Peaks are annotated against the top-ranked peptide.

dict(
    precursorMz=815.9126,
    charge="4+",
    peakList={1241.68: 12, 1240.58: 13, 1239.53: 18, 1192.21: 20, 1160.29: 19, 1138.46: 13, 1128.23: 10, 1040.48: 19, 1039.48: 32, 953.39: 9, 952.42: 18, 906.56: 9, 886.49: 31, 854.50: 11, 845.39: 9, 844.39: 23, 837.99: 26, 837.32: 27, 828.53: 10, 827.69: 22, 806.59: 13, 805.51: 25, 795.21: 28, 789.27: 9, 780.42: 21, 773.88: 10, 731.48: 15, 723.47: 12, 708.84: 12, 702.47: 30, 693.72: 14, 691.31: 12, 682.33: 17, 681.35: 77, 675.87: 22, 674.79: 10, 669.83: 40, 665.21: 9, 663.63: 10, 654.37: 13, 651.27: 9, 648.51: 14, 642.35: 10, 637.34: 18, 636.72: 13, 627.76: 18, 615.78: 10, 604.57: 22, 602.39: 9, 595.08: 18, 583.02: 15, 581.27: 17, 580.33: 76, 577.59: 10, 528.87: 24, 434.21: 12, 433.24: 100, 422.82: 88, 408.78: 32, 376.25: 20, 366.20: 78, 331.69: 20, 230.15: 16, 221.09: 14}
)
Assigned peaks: 376.25 (y1+), 433.24 (y2+), 580.33 (y3+), 681.35 (y4+), 780.42 (y5+), 952.42 (y7+), 1138.46 (y9+), 1239.53 (y10+), 1160.29 (y19++), 331.69 (b3++), 651.27 (b8++), 886.49 (b12++), 366.20 (b4-H3PO4++), 844.39 (b5-H3PO4+), 422.82 (b5-H3PO4++), 528.87 (b7-H3PO4++), 602.39 (b8-H3PO4++), 723.47 (b10-H3PO4++), 837.32 (b12-H3PO4++), 1192.21 (b19-H3PO4++), 1039.48 (y8+ or b6+), 434.21 (y2+ isotope), 581.27 (y3+ isotope), 682.33 (y4+ isotope), 845.39 (b5-H3PO4+ isotope), 953.39 (y7+ isotope), 1240.58 (y10+ isotope)
Assignment: [TMT6plex]-RFES[Phospho]IPDM[Oxidation]LELDHLTVSGDVTFGK[TMT6plex] (0.99)
PTMs: a TMT 6/10/11-plex tag on the N-terminus, phosphorylation on S4, oxidation on M8 and a TMT 6/10/11-plex tag on K24; Calculated mass: 3259.6242 Da; Error: -0.9 ppm; Share of listed intensity explained: 58%; From protein: UTP--glucose-1-phosphate uridylyltransferase (UGP2, Q16851); Taxon: Homo sapiens; Residues whose order the peaks leave open: R1-E3, S4-I5, P6-M8, L9-D12, H13-L14, V16-S17, G18-D19

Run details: In terms of species, the sample is from Homo sapiens. Recorded for this sample: material: liver biopsy; clinical group: chronic hepatitis C virus infection; treatment: before and after direct-acting antiviral therapy mixed in TMT plex. Instrument: Orbitrap Fusion. Fragment tolerance: 0.5 m/z.